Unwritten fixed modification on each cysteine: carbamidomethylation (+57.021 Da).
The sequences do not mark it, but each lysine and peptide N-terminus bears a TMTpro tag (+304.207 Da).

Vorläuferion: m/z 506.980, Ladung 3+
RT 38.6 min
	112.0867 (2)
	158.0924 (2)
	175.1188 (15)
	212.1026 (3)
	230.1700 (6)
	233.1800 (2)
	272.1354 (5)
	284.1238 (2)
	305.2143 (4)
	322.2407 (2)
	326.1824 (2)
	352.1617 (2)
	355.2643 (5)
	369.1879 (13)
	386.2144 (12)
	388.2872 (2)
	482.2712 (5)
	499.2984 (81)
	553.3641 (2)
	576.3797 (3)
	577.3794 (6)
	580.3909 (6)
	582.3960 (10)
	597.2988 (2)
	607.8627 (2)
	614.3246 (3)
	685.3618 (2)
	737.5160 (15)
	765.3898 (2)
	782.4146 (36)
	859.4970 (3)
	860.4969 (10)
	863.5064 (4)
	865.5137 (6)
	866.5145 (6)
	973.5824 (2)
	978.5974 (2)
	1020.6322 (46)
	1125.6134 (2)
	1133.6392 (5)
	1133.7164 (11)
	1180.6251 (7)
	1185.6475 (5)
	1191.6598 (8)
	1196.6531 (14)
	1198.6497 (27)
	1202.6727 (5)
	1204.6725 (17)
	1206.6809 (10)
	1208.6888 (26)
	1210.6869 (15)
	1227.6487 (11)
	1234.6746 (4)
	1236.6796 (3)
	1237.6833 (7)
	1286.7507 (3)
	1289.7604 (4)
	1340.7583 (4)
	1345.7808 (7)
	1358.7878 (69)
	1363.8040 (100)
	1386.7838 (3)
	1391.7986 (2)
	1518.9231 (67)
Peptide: KPADIPNR (0.99)
Modified residues: only the fixed ones; Elemental formula: C55[13C]14H117N15[15N]4O18; Backbone bonds with an ion: 6 of 7; Protein: HECT-type E3 ubiquitin transferase (Nedd4l, A0A0G2JUY1); Position in protein: 856-863
Identified fragments:
| m/z | ion |
|---|---|
| 175.1188 | y1 |
| 386.2144 | y3 |
| 499.2984 | y4 |
| 614.3246 | y5 |
| 685.3618 | y6 |
| 782.4146 | y7 |
| 737.5160 | b1 |
| 1020.6322 | b4 |
| 1133.7164 | b5 |
| 158.0924 | y1-17 |
| 272.1354 | y2-17 |
| 369.1879 | y3-17 |
| 482.2712 | y4-17 |
| 597.2988 | y5-17 |
| 765.3898 | y7-17 |
| 1518.9231 | prec |
| 284.1238 | PAD internal |
| 112.0867 | Imm-R-17 |
| 305.2143 | cleaved tag |

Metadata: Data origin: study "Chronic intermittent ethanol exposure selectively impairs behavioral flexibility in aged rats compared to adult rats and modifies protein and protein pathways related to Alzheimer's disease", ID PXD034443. Source species: Rattus norvegicus. Sample conditions: material: hippocampus; time: young adult (8 weeks old at start); tmt mix: ethanol gavage and water gavage rats; fraction: 8. The digesting enzyme was trypsin. Note that the instrument was Q Exactive HF.